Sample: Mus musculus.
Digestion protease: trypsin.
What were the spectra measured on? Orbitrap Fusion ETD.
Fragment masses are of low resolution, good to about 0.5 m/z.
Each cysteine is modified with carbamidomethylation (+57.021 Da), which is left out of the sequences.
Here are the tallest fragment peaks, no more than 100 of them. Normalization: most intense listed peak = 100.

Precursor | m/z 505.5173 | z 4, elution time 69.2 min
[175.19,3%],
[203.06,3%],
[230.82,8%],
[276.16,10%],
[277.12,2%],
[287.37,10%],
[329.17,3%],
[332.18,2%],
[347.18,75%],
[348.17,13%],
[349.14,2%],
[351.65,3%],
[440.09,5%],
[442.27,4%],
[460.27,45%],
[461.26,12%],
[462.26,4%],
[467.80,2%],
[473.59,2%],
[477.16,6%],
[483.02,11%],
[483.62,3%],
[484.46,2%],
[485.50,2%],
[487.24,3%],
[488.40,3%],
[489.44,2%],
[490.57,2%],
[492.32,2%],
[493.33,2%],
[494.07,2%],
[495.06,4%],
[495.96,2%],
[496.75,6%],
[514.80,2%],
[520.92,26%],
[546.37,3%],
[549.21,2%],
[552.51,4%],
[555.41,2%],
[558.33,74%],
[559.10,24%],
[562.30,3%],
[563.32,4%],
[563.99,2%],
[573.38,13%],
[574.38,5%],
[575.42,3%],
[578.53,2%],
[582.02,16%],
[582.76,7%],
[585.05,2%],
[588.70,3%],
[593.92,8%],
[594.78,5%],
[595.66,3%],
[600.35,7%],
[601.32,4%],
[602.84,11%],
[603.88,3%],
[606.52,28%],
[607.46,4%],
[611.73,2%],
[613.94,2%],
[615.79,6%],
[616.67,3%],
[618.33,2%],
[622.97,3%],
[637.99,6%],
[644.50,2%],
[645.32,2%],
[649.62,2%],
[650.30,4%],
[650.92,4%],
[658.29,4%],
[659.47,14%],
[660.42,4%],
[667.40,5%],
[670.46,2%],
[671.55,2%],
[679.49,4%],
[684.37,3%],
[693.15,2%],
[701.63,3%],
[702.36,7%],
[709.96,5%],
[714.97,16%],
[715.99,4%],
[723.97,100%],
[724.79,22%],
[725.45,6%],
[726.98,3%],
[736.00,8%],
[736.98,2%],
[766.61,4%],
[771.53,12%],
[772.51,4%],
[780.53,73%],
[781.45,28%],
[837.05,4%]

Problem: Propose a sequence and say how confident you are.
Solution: AMEGAGTDEKTLIEILATR
Confidence in the match: 0.99
Other possibilities: none close

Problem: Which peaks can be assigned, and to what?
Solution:
723.97: b14(2+)
347.18: y3
780.53: y14(2+) or b15(2+)
460.27: y4
606.52: y17(3+)
520.92: y14(3+)
714.97: b14-H2O(2+)
659.47: b13(2+)
573.38: y5
771.53: b15-H2O(2+) or y14-H2O(2+)
461.26: y4 iso1
602.84: b12(2+)
287.37: y5(2+)
276.16: y2
702.36: y6
574.38: y5 iso1
203.06: b2
332.18: b3

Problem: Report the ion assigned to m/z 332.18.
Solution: The peak at m/z 332.18 is the ion b3, which here means the first 3 residues (AME), charge 1+.

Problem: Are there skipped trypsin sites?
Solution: Yes; the enzyme missed 1, after K10.

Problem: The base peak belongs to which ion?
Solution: At m/z 723.97 the ion is b14(2+), which denotes the first 14 residues (AMEGAGTDEKTLIE), charge 2+.

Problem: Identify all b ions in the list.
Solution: b2, b3, b12, b13 and b14.